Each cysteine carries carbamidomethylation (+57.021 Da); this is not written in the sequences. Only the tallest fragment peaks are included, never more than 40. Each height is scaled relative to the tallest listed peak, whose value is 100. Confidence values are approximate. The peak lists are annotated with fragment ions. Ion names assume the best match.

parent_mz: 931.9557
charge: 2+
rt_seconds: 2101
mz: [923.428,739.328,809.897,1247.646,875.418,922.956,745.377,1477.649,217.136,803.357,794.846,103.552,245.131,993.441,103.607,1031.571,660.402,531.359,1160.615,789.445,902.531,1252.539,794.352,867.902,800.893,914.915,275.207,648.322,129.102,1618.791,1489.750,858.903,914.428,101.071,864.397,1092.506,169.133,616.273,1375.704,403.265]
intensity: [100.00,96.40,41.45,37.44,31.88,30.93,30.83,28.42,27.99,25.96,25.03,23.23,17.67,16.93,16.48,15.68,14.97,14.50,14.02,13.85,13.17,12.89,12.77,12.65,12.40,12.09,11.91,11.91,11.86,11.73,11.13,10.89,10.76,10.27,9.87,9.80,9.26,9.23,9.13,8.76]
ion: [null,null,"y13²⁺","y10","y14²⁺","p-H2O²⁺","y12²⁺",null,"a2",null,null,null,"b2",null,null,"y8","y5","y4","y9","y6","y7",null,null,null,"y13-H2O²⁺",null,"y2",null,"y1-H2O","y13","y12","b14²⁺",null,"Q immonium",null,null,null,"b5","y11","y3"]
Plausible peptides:
1. IMENQSEELEEKQKK | 90%
Molecular formula: C77H131N21O30S; Matched intensity: 49%; Measured neutral mass: 1861.897 Da; Residues whose order the peaks leave open: none

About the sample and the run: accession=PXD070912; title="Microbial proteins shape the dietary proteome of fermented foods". Sample conditions: material: tempeh; extract: SDS lysate, S-Trap tryptic peptides. Cleaved with trypsin. MS2 spectra: HCD, acquired on Orbitrap Exploris 480.